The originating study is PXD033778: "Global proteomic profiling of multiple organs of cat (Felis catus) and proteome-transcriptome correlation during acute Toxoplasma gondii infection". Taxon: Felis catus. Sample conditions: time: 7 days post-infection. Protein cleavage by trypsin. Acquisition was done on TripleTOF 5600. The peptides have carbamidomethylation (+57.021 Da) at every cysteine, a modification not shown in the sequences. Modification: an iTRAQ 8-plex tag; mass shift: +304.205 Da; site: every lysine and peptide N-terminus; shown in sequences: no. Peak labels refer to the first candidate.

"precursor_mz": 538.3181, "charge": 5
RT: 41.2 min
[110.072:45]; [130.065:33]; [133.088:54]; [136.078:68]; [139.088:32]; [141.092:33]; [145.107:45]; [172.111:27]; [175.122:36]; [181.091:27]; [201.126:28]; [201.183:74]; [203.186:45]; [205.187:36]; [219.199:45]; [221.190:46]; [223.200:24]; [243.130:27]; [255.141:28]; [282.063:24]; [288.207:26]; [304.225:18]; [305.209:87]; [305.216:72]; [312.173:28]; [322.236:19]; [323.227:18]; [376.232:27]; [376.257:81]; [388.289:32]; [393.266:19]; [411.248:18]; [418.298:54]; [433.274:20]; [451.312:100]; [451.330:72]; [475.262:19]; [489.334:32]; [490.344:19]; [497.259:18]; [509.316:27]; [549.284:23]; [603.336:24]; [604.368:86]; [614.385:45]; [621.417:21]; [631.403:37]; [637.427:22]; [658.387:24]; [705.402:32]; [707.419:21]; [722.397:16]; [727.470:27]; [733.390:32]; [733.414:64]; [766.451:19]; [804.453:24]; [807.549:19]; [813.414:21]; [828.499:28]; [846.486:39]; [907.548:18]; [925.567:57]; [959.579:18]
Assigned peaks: 451.312 y1 +K, 614.385 y2 +Y, 727.470 y3 +L, 828.499 y4 +T, 925.567 y5 +P, 376.257 b1 +A, 489.334 b2 +L, 604.368 b3 +D, 733.414 b4 +E, 846.486 b5 +I, 959.579 b6 +L, 907.548 y5-H2O, 804.453 int(ENQK), 136.078 imm Y, 305.216 whole tag
Putative IDs:
1. ALDEILENQKPTLYK (99%)
Elemental formula: C101[13C]21H203N28[15N]3O35; Calculated mass: 2686.5673 Da; Precursor error: -4.9 ppm; Bond coverage: 11 of 14; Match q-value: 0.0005; Protein: Utrophin (UTRN, A0ABI7X2K6); Location: 955-969; Species: Felis catus; Neutral mass: 2686.554 Da; Order taken from the database: E7-K10